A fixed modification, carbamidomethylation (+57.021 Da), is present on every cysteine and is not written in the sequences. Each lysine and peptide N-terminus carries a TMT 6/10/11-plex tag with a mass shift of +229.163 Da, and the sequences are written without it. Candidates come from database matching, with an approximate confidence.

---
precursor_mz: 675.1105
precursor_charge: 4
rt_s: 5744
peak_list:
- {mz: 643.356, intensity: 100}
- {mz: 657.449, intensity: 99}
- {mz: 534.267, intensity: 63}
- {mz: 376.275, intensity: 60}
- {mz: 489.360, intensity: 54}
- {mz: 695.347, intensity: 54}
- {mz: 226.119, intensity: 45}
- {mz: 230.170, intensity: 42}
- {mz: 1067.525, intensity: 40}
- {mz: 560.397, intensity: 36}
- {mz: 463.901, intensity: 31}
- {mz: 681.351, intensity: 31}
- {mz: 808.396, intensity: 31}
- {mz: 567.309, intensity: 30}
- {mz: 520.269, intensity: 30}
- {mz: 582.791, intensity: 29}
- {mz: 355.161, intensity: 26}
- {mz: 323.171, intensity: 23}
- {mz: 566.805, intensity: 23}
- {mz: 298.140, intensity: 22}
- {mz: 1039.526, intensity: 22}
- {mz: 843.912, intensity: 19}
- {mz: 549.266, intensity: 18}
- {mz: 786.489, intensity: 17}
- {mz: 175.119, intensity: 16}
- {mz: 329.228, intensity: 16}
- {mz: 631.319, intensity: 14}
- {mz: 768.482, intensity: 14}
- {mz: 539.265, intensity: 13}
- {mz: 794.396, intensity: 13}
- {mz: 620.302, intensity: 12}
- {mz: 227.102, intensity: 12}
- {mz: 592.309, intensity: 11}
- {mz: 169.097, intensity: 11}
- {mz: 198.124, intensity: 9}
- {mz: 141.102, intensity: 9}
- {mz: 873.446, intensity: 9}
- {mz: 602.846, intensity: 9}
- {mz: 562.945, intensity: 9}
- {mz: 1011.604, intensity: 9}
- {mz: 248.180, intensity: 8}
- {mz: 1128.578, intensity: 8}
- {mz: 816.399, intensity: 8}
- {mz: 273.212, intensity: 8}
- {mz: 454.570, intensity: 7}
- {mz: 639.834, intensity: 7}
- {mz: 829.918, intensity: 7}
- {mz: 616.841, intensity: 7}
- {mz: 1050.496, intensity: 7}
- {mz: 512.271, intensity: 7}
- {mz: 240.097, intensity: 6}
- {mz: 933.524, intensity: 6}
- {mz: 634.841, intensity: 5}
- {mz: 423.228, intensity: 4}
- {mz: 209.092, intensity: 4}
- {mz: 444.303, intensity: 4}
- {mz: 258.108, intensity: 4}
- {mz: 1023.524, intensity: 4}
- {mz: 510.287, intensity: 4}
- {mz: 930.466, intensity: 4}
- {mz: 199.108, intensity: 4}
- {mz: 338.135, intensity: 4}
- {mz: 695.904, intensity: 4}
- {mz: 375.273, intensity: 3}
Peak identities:
141.102,internal AP-CO
169.097,internal AP
198.124,internal PQ-CO
199.108,internal PE-CO
209.092,internal PE-H2O
226.119,internal PQ
227.102,internal PE
230.170,intact tag
240.097,internal QE-H2O
258.108,internal QE
298.140,internal PEA
323.171,internal PPQ
329.228,y4++
355.161,internal QPE
376.275,y1
463.901,b10+++
489.360,y2
534.267,b7++
539.265,b12+++
549.266,internal PPQPE
560.397,y3
562.945,b13+++
582.791,b8++
620.302,internal PPQPEA
631.319,b9++
657.449,y4
695.347,b10++
768.482,y5-H2O
786.489,y5
808.396,b12++
843.912,b13++
873.446,b5
930.466,b6
1011.604,y7
1039.526,a7
1050.496,b7-NH3
1067.525,b7
Sequence: TCRPEGHPPQPEAPQEPALK
Confidence: 0.99
Mods: only the fixed ones; Calculated monoisotopic mass: 2696.4110 Da; Error: +0.7 ppm; Intensity explained: 71%; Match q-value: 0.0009; Order taken from the database: T1-E5, P11-E12, P14-Q15

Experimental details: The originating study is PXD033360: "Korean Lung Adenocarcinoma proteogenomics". Taxonomy: Homo sapiens. Proteogenomic study of lung adenocarcinoma in never-smokers lacking EGFR and ALK alterations, integrating genome, transcriptome and TMT-based proteome and phosphoproteome of tumors and adjacent normal tissue. Tumors were classified into proliferation, immune, angiogenesis and metabolism subgroups with distinct outcomes. Each run is one high-pH fraction of a TMT 10-plex set mixing several patients' samples. Recorded for this sample: material: lung tissue; clinical group: never-smoker lung adenocarcinoma without EGFR or ALK alteration; extract: tryptic peptides, high-pH reversed-phase fraction, global proteome; fraction: 2. Proteolysis: trypsin. Fragmentation was carried out by HCD, with Q Exactive as the instrument.